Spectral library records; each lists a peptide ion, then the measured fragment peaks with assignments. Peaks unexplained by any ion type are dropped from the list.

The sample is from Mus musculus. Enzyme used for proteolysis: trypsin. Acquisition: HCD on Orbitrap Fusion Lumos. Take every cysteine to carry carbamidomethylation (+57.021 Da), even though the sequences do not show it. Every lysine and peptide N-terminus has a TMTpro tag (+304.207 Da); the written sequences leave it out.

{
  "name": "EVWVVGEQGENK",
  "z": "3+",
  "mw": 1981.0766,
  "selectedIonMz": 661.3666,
  "mz": [159.0917, 305.2146, 434.2574, 451.3205, 533.3261, 565.3635, 691.4141, 694.4069, 719.4055, 751.4282, 818.4759, 917.5422],
  "RelativeIntensity": [203, 601, 842, 624, 496, 450, 158, 175, 999, 464, 997, 282],
  "label": ["immonium W", "cleaved tag", "b1", "y1", "b2", "y2", "a3", "y3", "b3", "y4", "b4", "b5"]
}
Est. probability: 0.99

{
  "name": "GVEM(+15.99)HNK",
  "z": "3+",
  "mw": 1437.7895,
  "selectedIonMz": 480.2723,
  "mz": [102.0548, 110.0713, 252.1092, 277.0854, 305.2146, 351.7147, 362.2361, 433.3097, 437.7222, 451.3202, 458.9380, 461.3044, 548.3392, 562.3522, 565.3632, 590.3477, 673.3847, 702.4233, 737.3842, 785.4598, 810.4420, 1060.5447],
  "RelativeIntensity": [40, 917, 73, 40, 340, 259, 196, 204, 41, 597, 342, 455, 92, 158, 949, 999, 645, 160, 225, 56, 41, 44],
  "label": ["immonium E", "immonium H", "int HN", "int EM(+15.99)", "cleaved tag", "y3 2+", "b1", "a2", "b5 2+", "y1", "parent-CH4SO 3+", "b2", "y2-NH3", "a3", "y2", "b3", "b4-CH4SO", "y3", "b4", "y4-CH4SO", "b5-CH4SO", "y6-NH3"]
}
Est. probability: 0.99